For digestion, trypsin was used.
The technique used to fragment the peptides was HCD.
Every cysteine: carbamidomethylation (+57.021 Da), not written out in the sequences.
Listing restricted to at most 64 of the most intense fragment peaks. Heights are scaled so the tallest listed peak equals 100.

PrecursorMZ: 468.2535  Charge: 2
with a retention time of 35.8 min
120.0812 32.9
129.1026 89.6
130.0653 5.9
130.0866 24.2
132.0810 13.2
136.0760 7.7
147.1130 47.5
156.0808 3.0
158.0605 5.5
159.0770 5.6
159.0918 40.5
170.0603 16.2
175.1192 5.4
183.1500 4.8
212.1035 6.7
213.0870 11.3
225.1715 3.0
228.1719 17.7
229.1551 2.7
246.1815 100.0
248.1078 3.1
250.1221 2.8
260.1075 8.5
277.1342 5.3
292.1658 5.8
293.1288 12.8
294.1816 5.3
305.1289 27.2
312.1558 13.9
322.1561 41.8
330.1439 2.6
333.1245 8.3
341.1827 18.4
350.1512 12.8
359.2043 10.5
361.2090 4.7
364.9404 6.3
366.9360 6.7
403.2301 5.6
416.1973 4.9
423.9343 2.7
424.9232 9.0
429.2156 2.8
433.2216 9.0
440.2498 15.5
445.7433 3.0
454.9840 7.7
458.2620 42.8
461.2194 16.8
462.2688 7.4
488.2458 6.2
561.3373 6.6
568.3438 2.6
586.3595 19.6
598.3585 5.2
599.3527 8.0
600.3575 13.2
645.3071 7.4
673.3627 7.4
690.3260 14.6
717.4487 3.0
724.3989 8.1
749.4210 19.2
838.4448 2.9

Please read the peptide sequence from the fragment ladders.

Precursor record: m/z 468.2535 | charge 2+ | neutral mass 934.492 Da.

y ions: C-terminus first, starting mass water plus a proton (19.018):
y1 147.1130: +128.0952 = K
y2 246.1815: +99.0685 = V
y3 361.2090: +115.0275 = D
y4 458.2620: +97.0530 = P
y5 586.3595: +128.0975 = K
y6 749.4210: +163.0615 = Y
From the final y ion to the whole peptide (MH+): 186.08 = W

b series, read from the N-terminus, starting from a proton (1.007):
b2 350.1512: +349.1439 = possibly W + Y
b? 690.3260: +340.1748 = a gap, not read here
Step from the final b ion to the whole peptide (MH+ - H2O): 227.16 = possibly K + V

Match: WYKPDVK, calculated mass 934.491 Da.

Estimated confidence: 99%
Fragment ions: 147.1130: y1 +K | 246.1815: y2 +V | 361.2090: y3 +D | 458.2620: y4 +P | 586.3595: y5 +K | 749.4210: y6 +Y | 350.1512: b2 +WY | 690.3260: b5 +KPD | 129.1026: y1-H2O | 130.0866: y1-NH3 | 228.1719: y2-H2O | 229.1551: y2-NH3 | 440.2498: y4-H2O | 568.3438: y5-H2O | 461.2194: b3-NH3 | 322.1561: a2 | 213.0870: PD internal | 292.1658: YK internal | 312.1558: PDV internal | 341.1827: KPD internal | 136.0760: Imm-Y | 159.0918: Imm-W